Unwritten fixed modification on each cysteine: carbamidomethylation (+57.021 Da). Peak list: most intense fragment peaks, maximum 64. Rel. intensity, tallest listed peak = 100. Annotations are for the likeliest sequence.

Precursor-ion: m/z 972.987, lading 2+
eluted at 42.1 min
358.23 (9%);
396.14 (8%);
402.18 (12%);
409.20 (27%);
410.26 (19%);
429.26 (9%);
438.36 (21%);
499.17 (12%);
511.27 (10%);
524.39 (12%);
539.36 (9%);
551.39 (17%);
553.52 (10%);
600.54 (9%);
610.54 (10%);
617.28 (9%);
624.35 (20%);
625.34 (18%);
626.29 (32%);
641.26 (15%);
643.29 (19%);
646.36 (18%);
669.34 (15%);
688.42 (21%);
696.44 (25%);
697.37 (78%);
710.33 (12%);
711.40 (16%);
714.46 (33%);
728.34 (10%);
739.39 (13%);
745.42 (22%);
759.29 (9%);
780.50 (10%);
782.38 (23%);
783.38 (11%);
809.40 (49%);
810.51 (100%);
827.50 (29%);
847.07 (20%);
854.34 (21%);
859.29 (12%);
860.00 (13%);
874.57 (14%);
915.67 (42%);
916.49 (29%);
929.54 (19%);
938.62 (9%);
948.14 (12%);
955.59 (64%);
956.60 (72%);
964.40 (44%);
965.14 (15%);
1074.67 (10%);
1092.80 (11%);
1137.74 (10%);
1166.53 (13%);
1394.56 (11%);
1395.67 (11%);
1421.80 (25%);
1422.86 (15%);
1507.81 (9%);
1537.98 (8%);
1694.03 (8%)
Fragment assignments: 438.36 (y3 +YKK), 551.39 (y4 +I), 1421.80 (y12), 847.07 (y15^2 +GVD), 915.67 (y16^2 +H), 409.20 (b4), 524.39 (b5 +D), 739.39 (b7 +SQ), 854.34 (b8 +D), 1166.53 (b11 +QAL), 1394.56 (b13 +LD), 1507.81 (b14 +I), 874.57 (y7-H2O), 1074.67 (y9-NH3), 711.40 (a7 or y12^2), 1395.67 (b13 M+1), 1422.86 (y12 M+1)
Shortlist:
  DHGVDSQDQALLDIYKK (99%)
Theoretical neutral mass: 1943.9589 Da | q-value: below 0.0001 | Protein: DNA-directed RNA polymerase subunit beta (rpoB, U1GE03) | Protein positions: 252-268 | Organism: Cutibacterium granulosum | Order taken from the database: G3-V4, S6-Q7, Q9-L11, L12-D13, Y15-K17

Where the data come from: The sample was taken from Cutibacterium granulosum DSM 20700. enzyme=trypsin. Measured on Orbitrap Fusion Lumos (CID). Fragment m/z values are accurate only to about 0.5.